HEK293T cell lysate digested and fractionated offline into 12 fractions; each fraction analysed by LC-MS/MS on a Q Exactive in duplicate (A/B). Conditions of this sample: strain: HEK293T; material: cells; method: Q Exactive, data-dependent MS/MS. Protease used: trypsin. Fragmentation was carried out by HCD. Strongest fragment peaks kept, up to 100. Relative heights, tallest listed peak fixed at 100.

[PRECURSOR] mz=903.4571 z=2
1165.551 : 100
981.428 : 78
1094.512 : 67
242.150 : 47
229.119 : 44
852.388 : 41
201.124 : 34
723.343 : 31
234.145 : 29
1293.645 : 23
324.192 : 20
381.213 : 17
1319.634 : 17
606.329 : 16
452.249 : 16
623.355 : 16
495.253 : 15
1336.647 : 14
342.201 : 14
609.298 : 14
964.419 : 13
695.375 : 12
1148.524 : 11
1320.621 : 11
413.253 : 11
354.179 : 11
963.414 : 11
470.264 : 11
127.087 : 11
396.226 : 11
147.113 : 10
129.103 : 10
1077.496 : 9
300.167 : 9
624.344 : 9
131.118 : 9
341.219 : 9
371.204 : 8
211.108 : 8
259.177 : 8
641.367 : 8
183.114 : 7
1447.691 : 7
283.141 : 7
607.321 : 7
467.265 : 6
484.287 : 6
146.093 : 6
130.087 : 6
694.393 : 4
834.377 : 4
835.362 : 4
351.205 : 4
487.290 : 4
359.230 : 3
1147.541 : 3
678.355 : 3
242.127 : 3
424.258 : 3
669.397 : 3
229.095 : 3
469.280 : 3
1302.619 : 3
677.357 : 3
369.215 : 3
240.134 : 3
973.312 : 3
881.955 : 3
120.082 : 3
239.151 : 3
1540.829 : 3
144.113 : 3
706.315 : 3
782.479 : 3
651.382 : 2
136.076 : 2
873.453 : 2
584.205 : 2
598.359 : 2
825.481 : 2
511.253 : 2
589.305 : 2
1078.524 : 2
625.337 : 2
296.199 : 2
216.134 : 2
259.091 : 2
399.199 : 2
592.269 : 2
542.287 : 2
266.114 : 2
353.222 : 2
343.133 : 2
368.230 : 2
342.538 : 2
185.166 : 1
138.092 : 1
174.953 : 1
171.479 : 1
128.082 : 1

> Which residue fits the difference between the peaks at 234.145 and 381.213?
The peaks are 147.068 apart, matching phenylalanine (F) with residue mass 147.068.

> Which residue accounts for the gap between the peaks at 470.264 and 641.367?
Gap: 171.103 | Match: lysine (K) with carbamylation | Residue mass: 171.101

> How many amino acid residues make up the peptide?
15 amino acid residues.

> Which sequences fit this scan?
EVLQK[Carbamyl]AIEENNNFSK
Confidence: 0.99

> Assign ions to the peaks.
imm. F (120.082); y1-H2O (129.103); y1-NH3 (130.087); y1 (147.113); a2 (201.124); b2-H2O (211.108); y2-H2O (216.134); internal NN (229.095); b2 (229.119); y2 (234.145); internal LQ (242.150); internal EE (259.091); internal QK[Carbamyl] (300.167); b3-H2O (324.192); internal VLQ (341.219); b3 (342.201); internal QK[Carbamyl]A (371.204); y3 (381.213); b7²⁺ (413.253); b4-H2O (452.249); b4 (470.264); internal LQK[Carbamyl]A (484.287); y4 (495.253); b9²⁺ (542.287); y5-NH3 (592.269); y5 (609.298); b5-H2O (623.355); b5-NH3 (624.344); b5 (641.367); b6-H2O (694.393); b6-NH3 (695.375); y6-NH3 (706.315); y6 (723.343); b7 (825.481); y7-H2O (834.377); y7-NH3 (835.362); y7 (852.388); y8-H2O (963.414); y8-NH3 (964.419); y8 (981.428); y9-NH3 (1077.496); y9 (1094.512); y10-H2O (1147.541); y10-NH3 (1148.524); y10 (1165.551); b11-H2O (1293.645); y11-NH3 (1319.634); y11 (1336.647); y12-NH3 (1447.691)

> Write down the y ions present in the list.
y1, y2, y3, y4, y5, y6, y7, y8, y9, y10 and y11.

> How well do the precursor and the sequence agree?
From the calculated m/z, 903.4550, an error of +2.3 ppm follows.